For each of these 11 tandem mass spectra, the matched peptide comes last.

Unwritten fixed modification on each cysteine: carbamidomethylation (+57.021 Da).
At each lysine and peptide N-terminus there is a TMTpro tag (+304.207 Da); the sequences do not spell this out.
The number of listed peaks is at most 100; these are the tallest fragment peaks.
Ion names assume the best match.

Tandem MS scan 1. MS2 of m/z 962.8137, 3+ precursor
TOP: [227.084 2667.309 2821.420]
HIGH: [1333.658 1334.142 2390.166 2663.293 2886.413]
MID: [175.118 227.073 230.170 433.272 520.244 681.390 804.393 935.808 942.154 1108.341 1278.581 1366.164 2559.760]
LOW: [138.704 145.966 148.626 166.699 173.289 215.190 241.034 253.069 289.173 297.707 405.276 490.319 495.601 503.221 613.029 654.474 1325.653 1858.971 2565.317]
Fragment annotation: precursor+ at 2886.41, y23-CH4SO+ at 2390.17, b1+ at 433.27, y6+ at 520.24, y10+ at 804.39, y15+ at 1278.58, y1+ at 175.12, b3+ at 681.39, a1+ at 405.28, y6-NH3+ at 503.22
Proposed peptides: {"QFTSSSSM[+15.9949]KGSCGIGGGIGGGSSR": 0.90}
Chemical formula: C105[13C]14H198N32[15N]4O42S2; Precursor mass error: -2.2 ppm; Intensity explained: 20%

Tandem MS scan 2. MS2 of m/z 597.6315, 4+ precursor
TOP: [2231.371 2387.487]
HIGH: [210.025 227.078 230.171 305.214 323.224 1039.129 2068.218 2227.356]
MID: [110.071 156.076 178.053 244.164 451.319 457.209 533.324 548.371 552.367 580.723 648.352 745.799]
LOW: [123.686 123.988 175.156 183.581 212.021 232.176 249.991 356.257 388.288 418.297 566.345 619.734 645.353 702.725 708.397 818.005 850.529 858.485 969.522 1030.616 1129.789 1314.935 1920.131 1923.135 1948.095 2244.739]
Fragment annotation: precursor+ at 2387.49, tag ion at 305.21, y1+ at 451.32, b3+ at 648.35, y7+++ at 580.72, b2+ at 533.32, y2+ at 566.35, b1+ at 418.30
Proposed peptides: {"IDDKPVKIDK": 0.90}
Chemical formula: C84[13C]28H191N17[15N]8O29; Precursor mass error: +1.1 ppm; Intensity explained: 24%

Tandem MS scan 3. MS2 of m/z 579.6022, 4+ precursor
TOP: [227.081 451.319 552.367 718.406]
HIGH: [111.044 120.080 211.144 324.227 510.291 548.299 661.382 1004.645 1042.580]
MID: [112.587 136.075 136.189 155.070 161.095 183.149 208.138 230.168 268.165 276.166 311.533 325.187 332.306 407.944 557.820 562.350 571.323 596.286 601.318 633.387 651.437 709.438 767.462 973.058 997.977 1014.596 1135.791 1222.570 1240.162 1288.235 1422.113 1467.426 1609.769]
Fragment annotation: y2+ at 552.37, b5+ at 718.41, y1+ at 451.32, b8+ at 1042.58, internal-PLLAD at 510.29, b4+ at 661.38, b3+ at 548.30, internal-IPL at 324.23, internal-PLN at 325.19, y3+ at 651.44, internal-LGP at 268.17, a4+ at 633.39
Proposed peptides: {"EGGLGPLNIPLLADVTK": 0.90}
Chemical formula: C93[13C]14H181N21[15N]4O30; Precursor mass error: +1.7 ppm; Intensity explained: 46%

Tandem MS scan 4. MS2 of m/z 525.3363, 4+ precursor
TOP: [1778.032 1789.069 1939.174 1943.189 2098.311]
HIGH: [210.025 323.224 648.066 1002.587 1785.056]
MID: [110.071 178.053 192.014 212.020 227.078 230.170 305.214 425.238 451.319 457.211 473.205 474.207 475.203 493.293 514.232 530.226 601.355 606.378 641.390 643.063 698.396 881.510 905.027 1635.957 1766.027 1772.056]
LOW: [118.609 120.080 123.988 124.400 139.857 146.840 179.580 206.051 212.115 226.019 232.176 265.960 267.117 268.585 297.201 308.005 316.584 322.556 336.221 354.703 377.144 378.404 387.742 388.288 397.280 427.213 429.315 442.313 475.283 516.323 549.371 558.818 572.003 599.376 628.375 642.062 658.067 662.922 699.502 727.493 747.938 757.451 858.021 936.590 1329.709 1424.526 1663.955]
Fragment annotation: precursor+ at 2098.31, b3++ at 323.22, b6+ at 1002.59, y1+ at 451.32, y5++ at 606.38, tag ion at 305.21, b4-NH3+ at 757.45, b4++ at 387.74, b7++ at 558.82, y6++ at 662.92, y2++ at 442.31
Proposed peptides: {"LRAEIDNVKK": 0.90}
Chemical formula: C75[13C]21H167N19[15N]6O25; Precursor mass error: +3.3 ppm; Intensity explained: 25%; From protein: Keratin, type II cytoskeletal 5 (KRT5, P13647); Position in protein: 396-405

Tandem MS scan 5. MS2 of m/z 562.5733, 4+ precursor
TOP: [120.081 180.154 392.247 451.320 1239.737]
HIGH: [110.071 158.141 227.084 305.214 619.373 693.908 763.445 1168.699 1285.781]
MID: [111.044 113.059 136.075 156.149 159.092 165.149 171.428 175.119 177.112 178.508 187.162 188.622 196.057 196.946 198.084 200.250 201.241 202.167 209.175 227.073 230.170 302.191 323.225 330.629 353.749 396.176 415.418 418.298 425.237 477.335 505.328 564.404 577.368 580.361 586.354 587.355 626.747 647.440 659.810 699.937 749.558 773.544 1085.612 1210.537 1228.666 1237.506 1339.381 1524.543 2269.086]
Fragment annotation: y8+ at 1239.74, imm(F) at 120.08, b1+ at 392.25, y7+ at 1168.70, b3+ at 619.37, tag ion at 305.21, y9++ at 693.91, y1+ at 175.12, y3++ at 353.75, b2+ at 505.33, a2+ at 477.34
Proposed peptides: {"SLNNQFASFIDKVR": 0.99}
Chemical formula: C89[13C]14H165N23[15N]4O28; Precursor mass error: -1.2 ppm; Intensity explained: 37%; From protein: Keratin, type II cytoskeletal 1 (KRT1, P04264); Position in protein: 186-199

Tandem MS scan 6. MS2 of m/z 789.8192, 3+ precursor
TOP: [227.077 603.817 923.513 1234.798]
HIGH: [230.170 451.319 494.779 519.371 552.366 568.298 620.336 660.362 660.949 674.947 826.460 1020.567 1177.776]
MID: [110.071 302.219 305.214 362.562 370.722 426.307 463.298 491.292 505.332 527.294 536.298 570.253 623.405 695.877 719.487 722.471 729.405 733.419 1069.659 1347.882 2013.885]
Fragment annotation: y5+ at 923.51, b6+ at 1234.80, y4+ at 826.46, y6+ at 1020.57, y1+ at 451.32, b5+ at 1177.78, tag ion at 305.21, b7+ at 1347.88, y3+ at 729.41, internal-PPPYD at 570.25
Proposed peptides: {"LKVLDGIPPPYDK": 0.99}
Chemical formula: C93[13C]21H186N18[15N]6O28; Precursor mass error: -1.6 ppm; Intensity explained: 38%

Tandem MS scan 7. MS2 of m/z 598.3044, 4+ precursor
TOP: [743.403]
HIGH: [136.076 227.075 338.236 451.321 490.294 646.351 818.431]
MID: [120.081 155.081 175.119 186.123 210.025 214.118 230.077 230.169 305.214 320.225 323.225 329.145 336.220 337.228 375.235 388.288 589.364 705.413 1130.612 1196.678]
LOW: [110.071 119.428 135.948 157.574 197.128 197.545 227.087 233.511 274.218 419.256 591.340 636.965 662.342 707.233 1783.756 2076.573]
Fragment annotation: y7+ at 743.40, b2+ at 490.29, b6+ at 818.43, y6+ at 646.35, b9+ at 1130.61, y1+ at 175.12, internal-VN-CO at 186.12, y3+ at 375.24, internal-VN at 214.12, tag ion at 305.21, b3+ at 589.36, internal-DVN at 329.15, internal-GGD at 230.08, internal-PG at 155.08
Proposed peptides: {"GQVGGDVNVEMDAAPGVDLSR": 0.90}
Chemical formula: C93[13C]7H165N27[15N]2O36S; Precursor mass error: +0.7 ppm; Intensity explained: 53%

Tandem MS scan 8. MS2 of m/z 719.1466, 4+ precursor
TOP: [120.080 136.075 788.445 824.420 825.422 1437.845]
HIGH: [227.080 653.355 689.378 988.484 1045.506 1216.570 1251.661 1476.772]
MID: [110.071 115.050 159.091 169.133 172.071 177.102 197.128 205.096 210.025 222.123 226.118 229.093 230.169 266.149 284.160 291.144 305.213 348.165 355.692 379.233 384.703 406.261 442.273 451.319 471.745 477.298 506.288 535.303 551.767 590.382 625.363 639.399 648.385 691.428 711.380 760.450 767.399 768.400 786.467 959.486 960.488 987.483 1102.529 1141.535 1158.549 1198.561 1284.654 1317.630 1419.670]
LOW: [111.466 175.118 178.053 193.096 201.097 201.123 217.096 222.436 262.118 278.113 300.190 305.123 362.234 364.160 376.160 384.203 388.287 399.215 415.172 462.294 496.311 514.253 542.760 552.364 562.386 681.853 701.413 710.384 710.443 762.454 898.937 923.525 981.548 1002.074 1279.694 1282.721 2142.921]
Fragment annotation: imm(F) at 120.08, b5+ at 788.45, y9+ at 1251.66, b4+ at 689.38, y11+ at 1476.77, internal-PVS at 284.16, b2+ at 535.30, internal-PVS-H2O at 266.15, b1+ at 406.26, a5+ at 760.45, y1+ at 451.32, y4+ at 786.47, imm(H) at 110.07, tag ion at 305.21, y3+ at 639.40, y10-NH3++ at 681.85, internal-PVSLV at 496.31, y5+ at 923.53, y2+ at 552.36, internal-VSL at 300.19
Proposed peptides: {"TEPGVPVSLVNPQPSSGHFSTK": 0.99}
Chemical formula: C116[13C]14H207N29[15N]4O39; Precursor mass error: -0.2 ppm; Intensity explained: 29%; From protein: Leucine--tRNA ligase, cytoplasmic (Lars1, Q5PPJ6); Position in protein: 1065-1086

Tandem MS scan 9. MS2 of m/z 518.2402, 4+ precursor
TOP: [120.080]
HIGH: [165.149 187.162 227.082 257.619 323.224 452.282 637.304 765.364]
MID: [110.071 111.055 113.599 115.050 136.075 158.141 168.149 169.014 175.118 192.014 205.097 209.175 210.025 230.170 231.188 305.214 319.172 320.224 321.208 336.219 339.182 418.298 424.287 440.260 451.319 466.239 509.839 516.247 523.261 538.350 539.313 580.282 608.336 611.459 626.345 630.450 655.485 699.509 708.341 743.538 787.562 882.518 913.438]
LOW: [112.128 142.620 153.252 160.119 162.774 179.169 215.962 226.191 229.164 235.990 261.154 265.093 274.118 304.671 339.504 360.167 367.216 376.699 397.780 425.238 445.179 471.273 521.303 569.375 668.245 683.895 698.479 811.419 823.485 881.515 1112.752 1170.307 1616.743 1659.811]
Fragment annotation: imm(F) at 120.08, y7+ at 637.30, b1+ at 452.28, y9+ at 765.36, y3+ at 319.17, b2+ at 539.31, y1+ at 175.12, y6+ at 580.28, tag ion at 305.21, b3+ at 626.35, y8+ at 708.34, b3-H2O+ at 608.34, y5+ at 523.26, y4+ at 466.24, a1+ at 424.29, b2-H2O+ at 521.30
Proposed peptides: {"FSSCGGGGGSFGAGGGFGSR": 0.99}
Chemical formula: C81[13C]7H129N25[15N]2O29S; Precursor mass error: -1.4 ppm; Intensity explained: 37%; From protein: Keratin, type II cytoskeletal 1 (KRT1, P04264); Position in protein: 46-65

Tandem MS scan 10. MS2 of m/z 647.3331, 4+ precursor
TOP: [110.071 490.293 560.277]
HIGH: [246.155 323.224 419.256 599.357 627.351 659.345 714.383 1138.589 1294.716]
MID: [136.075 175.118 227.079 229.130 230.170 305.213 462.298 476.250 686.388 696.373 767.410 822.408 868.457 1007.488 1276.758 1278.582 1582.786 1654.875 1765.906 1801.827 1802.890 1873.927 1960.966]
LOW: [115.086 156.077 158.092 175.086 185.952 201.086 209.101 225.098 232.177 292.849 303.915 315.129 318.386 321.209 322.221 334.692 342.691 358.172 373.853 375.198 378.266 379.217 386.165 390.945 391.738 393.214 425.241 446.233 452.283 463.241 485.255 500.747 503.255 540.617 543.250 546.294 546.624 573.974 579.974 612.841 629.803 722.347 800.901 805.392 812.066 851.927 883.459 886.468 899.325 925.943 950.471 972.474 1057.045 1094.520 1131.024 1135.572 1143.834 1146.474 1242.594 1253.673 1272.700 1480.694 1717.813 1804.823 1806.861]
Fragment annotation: b2+ at 599.36, b3+ at 714.38, y2+ at 246.16, b3-H2O+ at 696.37, b4-H2O+ at 767.41, y1+ at 175.12, imm(Y) at 136.08, a3+ at 686.39, y2-NH3+ at 229.13, tag ion at 305.21, y1-NH3+ at 158.09, b14++ at 1135.57, b1+ at 452.28
Proposed peptides: {"FFDANYDGKEYDPVAAR": 0.90}
Chemical formula: C106[13C]14H174N24[15N]4O35; Precursor mass error: -0.6 ppm; Intensity explained: 21%; From protein: Microtubule-associated protein RP/EB family member 1 (Mapre1, Q66HR2); Position in protein: 114-130

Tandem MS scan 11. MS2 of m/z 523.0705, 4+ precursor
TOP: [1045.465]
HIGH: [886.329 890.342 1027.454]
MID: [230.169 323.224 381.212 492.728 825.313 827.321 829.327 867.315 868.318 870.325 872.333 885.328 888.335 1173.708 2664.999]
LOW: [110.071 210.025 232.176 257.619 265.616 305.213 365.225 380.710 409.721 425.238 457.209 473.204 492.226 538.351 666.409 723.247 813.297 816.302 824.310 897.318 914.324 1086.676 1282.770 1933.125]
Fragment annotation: b5+ at 1173.71, imm(H) at 110.07, tag ion at 305.21, y3+ at 666.41, y2+ at 538.35, b4+ at 1086.68
Proposed peptides: {"KVSYSHIQSK": 0.90}
Chemical formula: C76[13C]21H160N18[15N]6O25; Precursor mass error: +0.8 ppm; Intensity explained: 4%; From protein: Microtubule-associated protein (Map4, A0A8I6ART8); Position in protein: 2048-2057

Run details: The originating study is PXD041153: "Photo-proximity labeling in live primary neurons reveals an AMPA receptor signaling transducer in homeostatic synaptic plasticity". The specimen is from Rattus norvegicus. Digestion enzyme: trypsin. The mass spectrometer used for acquisition was Orbitrap Exploris 480. The software merged each recognised isotope cluster into one peak at charge 1.